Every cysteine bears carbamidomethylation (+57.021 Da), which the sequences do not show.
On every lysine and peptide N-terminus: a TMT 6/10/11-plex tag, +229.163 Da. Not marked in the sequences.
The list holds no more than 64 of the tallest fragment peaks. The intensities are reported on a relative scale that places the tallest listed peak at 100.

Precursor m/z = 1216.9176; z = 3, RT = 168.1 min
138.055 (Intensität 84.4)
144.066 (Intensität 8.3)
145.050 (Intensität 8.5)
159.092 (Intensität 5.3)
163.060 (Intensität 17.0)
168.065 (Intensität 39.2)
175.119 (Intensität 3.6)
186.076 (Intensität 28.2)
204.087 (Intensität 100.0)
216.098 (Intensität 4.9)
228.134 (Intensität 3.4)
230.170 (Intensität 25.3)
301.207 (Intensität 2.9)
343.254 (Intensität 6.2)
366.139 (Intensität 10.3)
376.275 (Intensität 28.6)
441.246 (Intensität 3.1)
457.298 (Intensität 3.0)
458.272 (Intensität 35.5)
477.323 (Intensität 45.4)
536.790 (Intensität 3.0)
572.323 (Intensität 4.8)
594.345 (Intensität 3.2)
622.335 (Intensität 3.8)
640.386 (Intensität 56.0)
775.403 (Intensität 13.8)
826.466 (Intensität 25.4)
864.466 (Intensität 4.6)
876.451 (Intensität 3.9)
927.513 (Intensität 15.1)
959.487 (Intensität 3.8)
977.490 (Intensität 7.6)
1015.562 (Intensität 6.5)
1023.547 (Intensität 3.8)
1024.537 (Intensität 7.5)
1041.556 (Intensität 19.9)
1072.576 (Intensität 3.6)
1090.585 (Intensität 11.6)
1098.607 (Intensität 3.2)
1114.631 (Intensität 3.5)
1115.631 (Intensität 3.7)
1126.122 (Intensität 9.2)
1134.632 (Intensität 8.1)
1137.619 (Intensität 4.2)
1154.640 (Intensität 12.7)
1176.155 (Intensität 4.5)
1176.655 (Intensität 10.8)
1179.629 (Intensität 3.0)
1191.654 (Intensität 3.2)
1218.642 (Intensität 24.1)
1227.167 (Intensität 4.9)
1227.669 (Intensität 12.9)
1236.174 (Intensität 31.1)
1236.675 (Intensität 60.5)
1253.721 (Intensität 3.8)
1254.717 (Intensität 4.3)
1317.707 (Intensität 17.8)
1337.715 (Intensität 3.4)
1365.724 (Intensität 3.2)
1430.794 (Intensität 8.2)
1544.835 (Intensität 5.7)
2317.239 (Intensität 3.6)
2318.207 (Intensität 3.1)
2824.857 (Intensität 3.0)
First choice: LN[Glycan:HexNAc2Hex6]DTTLQVLNTWYTK at M+2, 0.90
Chemical formula: C150[13C]8H254N24[15N]2O70
Calculated mass: 3645.7324 Da
Share of listed intensity explained: 72%
Bonds covered: 11 of 14
From protein: Olfactomedin-4 (OLFM4, Q6UX06)
Precursor neutral mass: 3647.731 Da (M+2 peak)
Identified fragments: 204.087 is oxonium HexNAc, 138.055 is oxonium HexNAc fragment, 1236.675 is y8-NH3, 640.386 is y3, 477.323 is y2, 168.065 is oxonium HexNAc-2H2O, 1236.174 is Y1 2+, 376.275 is y1, 186.076 is oxonium HexNAc-H2O, 826.466 is y4, 230.170 is cleaved tag, 1041.556 is y6, 927.513 is y5, 1154.640 is y7, 366.139 is oxonium HexHexNAc, 144.066 is oxonium HexNAc fragment, 1134.632 is Y0 2+, 1024.537 is y6-NH3, 1015.562 is b7, 343.254 is b1, 159.092 is W immonium, 216.098 is internal-NT, 572.323 is b3, 1137.619 is y7-NH3, 1023.547 is y6-H2O, 1115.631 is b8 isotope, 1114.631 is b8, 1337.715 is Y2 2+, 228.134 is internal-QV, 457.298 is b2

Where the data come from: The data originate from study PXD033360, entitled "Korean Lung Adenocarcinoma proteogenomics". The biological source of the sample is Homo sapiens. Conditions of this sample: material: lung tissue; clinical group: never-smoker lung adenocarcinoma without EGFR or ALK alteration; extract: tryptic peptides, high-pH reversed-phase fraction, global proteome; fraction: 15. The proteins had been digested by trypsin. Acquisition: HCD on Q Exactive.